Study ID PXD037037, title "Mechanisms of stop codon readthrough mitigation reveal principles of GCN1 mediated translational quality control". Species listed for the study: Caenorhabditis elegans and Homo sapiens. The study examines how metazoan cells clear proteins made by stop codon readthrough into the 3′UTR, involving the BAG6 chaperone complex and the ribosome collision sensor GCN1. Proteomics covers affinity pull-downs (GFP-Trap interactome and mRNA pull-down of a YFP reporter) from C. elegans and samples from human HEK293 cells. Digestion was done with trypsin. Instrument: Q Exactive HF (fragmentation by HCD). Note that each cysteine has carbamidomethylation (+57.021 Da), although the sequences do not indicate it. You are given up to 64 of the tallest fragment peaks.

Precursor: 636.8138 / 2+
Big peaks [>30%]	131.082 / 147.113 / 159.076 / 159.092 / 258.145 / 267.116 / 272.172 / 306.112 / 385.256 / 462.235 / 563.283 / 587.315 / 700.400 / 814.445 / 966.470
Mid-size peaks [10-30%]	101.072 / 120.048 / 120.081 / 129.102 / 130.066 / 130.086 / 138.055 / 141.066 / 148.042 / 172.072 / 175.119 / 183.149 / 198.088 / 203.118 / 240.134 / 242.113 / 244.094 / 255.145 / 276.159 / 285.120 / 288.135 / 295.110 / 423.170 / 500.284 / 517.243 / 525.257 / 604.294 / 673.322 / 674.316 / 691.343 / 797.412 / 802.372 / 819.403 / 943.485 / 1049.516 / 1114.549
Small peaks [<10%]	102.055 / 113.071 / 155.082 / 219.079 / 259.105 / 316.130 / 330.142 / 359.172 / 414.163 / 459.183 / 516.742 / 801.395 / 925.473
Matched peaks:
175.119 → y1
272.172 → y2
385.256 → y3
500.284 → y4
587.315 → y5
700.400 → y6
814.445 → y7
943.485 → y8
1114.549 → y10
159.076 → b2
330.142 → b4
459.183 → b5
255.145 → y2-NH3
797.412 → y7-NH3
925.473 → y8-H2O
141.066 → b2-H2O
198.088 → b3-H2O
131.082 → a2
172.072 → internal GN
244.094 → internal NE
259.105 → internal SGN
102.055 → E immonium
Proposed peptides:
1) ASGNENLSDLPR 0.99
Elemental formula: C51H85N17O21; Matched intensity: 47%; Backbone bonds with an ion: 9 of 11; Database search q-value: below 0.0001; Protein: Xaa-Pro dipeptidase (CELE_K12C11.1, O44995); Protein's organism: Caenorhabditis elegans; Order taken from the database: A1-S2, G3-N4